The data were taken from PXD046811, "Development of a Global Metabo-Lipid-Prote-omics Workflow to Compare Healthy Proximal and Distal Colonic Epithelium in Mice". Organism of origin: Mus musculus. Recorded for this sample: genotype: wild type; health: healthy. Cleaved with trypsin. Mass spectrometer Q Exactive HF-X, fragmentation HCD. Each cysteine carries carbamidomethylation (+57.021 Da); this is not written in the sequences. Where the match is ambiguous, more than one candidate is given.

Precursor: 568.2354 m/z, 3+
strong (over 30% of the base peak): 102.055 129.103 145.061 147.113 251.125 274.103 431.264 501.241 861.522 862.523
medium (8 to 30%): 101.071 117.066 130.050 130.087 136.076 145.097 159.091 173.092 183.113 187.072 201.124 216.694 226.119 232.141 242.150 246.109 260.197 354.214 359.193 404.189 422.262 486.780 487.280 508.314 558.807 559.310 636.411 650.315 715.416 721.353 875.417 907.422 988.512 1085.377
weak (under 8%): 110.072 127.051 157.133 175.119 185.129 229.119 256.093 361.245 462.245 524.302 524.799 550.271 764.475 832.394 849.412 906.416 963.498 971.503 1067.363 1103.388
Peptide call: GDWDSHGCSTVPGDGR, 0.90
Molecular formula: C68H99N23O27S
Theoretical neutral mass: 1701.6801 Da
Bonds covered: 5 of 15
Neutral mass: 1701.684 Da
Residues whose order the peaks leave open: G1-T10, G13-D14
Identified fragments:
mz,ion
110.072,H immonium
145.061,a2+
159.091,W immonium
175.119,y1+
232.141,y2+
251.125,y5++
404.189,y4+
501.241,y5+
1085.377,b10-H2O+
1103.388,b10+
Another precursor seems to contribute: SGEPQKFTLK/2 at m/z 567.81, with y1+ 147.113, y2+ 260.197, b3+ 274.103, y3+ 361.245, y4+ 508.314, y5+ 636.411, y7+ 861.522, b9+ 988.512